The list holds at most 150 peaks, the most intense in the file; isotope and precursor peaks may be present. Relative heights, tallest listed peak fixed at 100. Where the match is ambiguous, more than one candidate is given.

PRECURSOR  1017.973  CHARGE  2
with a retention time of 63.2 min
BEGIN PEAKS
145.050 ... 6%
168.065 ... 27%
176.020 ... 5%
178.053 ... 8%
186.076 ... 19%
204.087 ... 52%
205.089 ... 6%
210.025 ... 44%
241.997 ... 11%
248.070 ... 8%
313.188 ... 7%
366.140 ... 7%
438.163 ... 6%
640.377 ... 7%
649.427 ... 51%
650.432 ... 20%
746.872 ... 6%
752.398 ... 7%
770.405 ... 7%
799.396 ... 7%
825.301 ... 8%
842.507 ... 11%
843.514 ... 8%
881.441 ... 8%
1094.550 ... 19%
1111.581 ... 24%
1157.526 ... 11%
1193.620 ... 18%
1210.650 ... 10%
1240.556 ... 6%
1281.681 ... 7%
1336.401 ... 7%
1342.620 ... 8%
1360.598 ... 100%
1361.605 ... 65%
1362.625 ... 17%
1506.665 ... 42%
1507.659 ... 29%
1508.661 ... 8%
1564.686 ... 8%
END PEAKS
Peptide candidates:
- QALQKAEEGGVVADNSC[Carbamidomethyl]SAT, probability 90%
PTMs: carbamidomethylation on C17
Monoisotopic mass: 2033.9324 Da
Explained intensity: 19%
Backbone bonds with an ion: 6 of 19
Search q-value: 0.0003
Precursor neutral mass: 2033.931 Da
Peaks accounted for:
y4: 438.163
y8: 825.301
b3: 313.188
b6: 640.377
b11: 1111.581
b12: 1210.650
b13: 1281.681
b16^2: 799.396
b7-NH3: 752.398
b8-NH3: 881.441
b11-NH3: 1094.550
b12-NH3: 1193.620
b15-H2O^2: 746.872

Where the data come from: The sample was prepared from Arabidopsis thaliana. Flower buds lysed in Tris/NaCl/Triton buffer; anti-GFP (or anti-HA control) magnetic microbead IP on MACS columns; on-bead elution, trypsin digestion; nanoLC-MS/MS on EASY-nLC 1000 with Q Exactive Plus. Sample conditions: strain: Col-0; material: flower buds. Proteolysis was carried out with trypsin.